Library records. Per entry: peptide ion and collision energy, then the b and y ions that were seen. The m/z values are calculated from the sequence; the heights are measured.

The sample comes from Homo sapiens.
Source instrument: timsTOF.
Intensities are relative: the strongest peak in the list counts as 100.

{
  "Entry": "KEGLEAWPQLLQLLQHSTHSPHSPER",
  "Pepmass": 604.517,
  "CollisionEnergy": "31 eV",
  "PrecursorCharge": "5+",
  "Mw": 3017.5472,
  "data": {"361.683": [100, "y6++"], "488.246": [35, "y4"], "524.252": [81, "y9++"], "557.293": [44, "b5"], "567.768": [89, "y10++"], "625.305": [72, "y5"], "628.330": [35, "b6"], "722.358": [27, "y6"], "809.390": [64, "y7"], "813.411": [81, "y14++"], "814.409": [55, "b7"], "877.440": [40, "y15++"], "933.982": [58, "y16++"], "990.524": [67, "y17++"], "1047.497": [45, "y9"], "1134.529": [33, "y10"]}
}

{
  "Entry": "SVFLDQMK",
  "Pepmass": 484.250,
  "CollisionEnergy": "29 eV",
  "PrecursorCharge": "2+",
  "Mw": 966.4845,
  "data": {"187.108": [55, "b2"], "278.153": [68, "y2"], "334.176": [21, "b3"], "406.212": [64, "y3"], "521.239": [36, "y4"], "634.323": [100, "y5"], "781.391": [78, "y6"]}
}

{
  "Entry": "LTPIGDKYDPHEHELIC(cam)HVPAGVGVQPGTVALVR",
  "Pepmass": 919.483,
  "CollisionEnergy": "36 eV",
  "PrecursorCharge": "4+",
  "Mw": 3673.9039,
  "data": {"387.271": [41, "y3"], "406.753": [51, "y8++"], "458.309": [33, "y4"], "470.782": [54, "y9++"], "557.377": [57, "y5"], "683.836": [42, "b12++"], "710.917": [100, "y15++"], "715.446": [30, "y7"], "752.365": [57, "b13++"], "812.499": [67, "y8"], "940.557": [75, "y9"], "1003.509": [26, "b9"], "1039.626": [28, "y10"], "1128.049": [16, "b19++"], "1368.184": [77, "b25++"], "1420.827": [17, "y15"], "1432.213": [23, "b26++"]}
}

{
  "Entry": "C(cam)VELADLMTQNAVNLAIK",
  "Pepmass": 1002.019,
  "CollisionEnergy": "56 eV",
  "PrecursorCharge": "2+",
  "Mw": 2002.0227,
  "data": {"260.106": [33, "b2"], "331.234": [14, "y3"], "389.149": [100, "b3"], "444.318": [30, "y4"], "502.233": [32, "b4"], "558.361": [15, "y5"], "657.429": [57, "y6"], "688.297": [33, "b6"], "728.466": [25, "y7"], "801.381": [52, "b7"], "842.509": [36, "y8"], "970.568": [62, "y9"], "1033.469": [14, "b9"], "1071.616": [45, "y10"], "1202.656": [15, "y11"]}
}

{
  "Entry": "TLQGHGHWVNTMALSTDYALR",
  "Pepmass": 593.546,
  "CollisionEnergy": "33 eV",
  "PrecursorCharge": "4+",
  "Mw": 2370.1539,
  "data": {"522.303": [90, "y4"], "537.278": [19, "b5"], "594.299": [58, "b6"], "616.302": [97, "b11++"], "637.330": [18, "y5"], "681.822": [60, "b12++"], "731.358": [55, "b7"], "738.378": [46, "y6"], "773.883": [61, "b14++"], "825.410": [100, "y7"], "917.438": [31, "b8"], "1016.506": [51, "b9"]}
}

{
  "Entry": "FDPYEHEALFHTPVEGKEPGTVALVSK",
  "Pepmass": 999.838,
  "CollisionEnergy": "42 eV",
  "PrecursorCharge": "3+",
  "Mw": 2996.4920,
  "data": {"652.261": [69, "b5"], "657.867": [64, "y13++"], "693.809": [100, "b11++"], "755.927": [78, "y15++"], "806.451": [18, "y16++"], "871.525": [37, "y9"], "906.915": [76, "b15++"], "918.363": [40, "b7"], "999.473": [18, "b17++"], "1000.567": [15, "y10"], "1005.057": [61, "y19++"], "1040.575": [53, "y20++"], "1063.995": [59, "b18++"], "1105.097": [50, "y21++"], "1238.148": [57, "y23++"], "1386.611": [32, "b11"]}
}

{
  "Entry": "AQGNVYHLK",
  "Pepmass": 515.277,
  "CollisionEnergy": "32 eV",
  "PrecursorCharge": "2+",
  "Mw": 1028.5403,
  "data": {"260.197": [93, "y2"], "397.256": [98, "y3"], "560.319": [92, "y4"], "659.388": [27, "y5"], "830.452": [100, "y7"], "958.510": [62, "y8"]}
}

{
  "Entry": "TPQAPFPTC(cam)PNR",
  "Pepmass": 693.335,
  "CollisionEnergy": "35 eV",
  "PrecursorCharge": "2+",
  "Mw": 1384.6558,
  "data": {"327.166": [47, "b3"], "398.203": [100, "b4"], "495.256": [41, "b5"], "546.245": [66, "y4"], "642.325": [50, "b6"], "647.293": [29, "y5"], "744.346": [77, "y6"], "891.414": [36, "y7"], "988.467": [42, "y8"], "1059.504": [30, "y9"], "1187.563": [43, "y10"]}
}

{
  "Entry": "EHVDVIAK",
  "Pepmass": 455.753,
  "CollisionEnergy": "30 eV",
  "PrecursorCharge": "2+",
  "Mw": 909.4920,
  "data": {"331.234": [48, "y3"], "366.177": [44, "b3"], "430.302": [100, "y4"], "481.204": [79, "b4"], "545.329": [48, "y5"], "580.273": [84, "b5"], "644.398": [16, "y6"], "693.357": [52, "b6"]}
}